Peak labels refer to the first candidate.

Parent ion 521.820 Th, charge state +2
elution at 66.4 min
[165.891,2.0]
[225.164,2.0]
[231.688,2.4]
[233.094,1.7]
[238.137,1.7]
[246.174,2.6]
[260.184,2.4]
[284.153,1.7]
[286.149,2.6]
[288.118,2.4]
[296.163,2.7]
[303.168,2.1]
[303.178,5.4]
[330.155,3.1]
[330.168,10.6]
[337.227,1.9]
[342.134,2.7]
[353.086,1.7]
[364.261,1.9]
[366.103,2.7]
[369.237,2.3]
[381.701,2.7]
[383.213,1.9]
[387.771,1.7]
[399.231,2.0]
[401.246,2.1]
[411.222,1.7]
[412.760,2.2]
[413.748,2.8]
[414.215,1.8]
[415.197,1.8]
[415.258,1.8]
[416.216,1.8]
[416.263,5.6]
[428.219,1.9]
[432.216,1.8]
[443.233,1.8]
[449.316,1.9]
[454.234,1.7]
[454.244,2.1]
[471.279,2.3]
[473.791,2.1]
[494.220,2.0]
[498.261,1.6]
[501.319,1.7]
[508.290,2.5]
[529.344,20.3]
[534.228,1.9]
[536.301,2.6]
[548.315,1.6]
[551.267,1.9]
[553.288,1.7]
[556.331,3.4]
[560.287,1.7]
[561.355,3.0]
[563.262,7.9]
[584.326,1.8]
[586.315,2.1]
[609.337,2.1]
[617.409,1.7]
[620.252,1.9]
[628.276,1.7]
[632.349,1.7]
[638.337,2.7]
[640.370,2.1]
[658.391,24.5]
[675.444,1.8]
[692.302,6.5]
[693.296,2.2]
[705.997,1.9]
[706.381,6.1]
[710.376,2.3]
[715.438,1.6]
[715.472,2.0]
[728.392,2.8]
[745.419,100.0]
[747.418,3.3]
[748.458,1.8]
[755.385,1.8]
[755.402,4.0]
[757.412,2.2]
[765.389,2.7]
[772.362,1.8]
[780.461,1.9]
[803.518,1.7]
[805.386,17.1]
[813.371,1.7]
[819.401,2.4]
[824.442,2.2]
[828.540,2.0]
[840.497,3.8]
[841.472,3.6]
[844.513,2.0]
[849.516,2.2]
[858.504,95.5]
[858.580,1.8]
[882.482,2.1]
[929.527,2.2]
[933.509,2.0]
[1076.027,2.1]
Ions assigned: [(303.178, "y2"), (416.263, "y3"), (529.344, "y4"), (658.391, "y5"), (745.419, "y6"), (858.504, "y7"), (286.149, "y2-17"), (399.231, "y3-17"), (640.370, "y5-18"), (728.392, "y6-17"), (840.497, "y7-18"), (841.472, "y7-17"), (330.168, "internal-LSE")]
Likeliest peptide: AILSELLQR
P(correct): 99%
Modifications: none
Elemental formula: C46H83N13O14
Theoretical neutral mass: 1041.6182 Da
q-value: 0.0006
Organism: Homo sapiens

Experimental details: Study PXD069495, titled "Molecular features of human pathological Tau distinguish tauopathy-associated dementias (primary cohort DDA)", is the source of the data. Source species: Homo sapiens. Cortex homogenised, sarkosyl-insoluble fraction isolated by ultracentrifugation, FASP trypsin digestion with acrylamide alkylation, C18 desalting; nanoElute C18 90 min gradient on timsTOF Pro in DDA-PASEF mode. The sample: material: cerebral cortex; clinical group: chronic traumatic encephalopathy; extract: sarkosyl-insoluble fraction. Proteolytic enzyme: trypsin. The mass spectrometer was timsTOF Pro.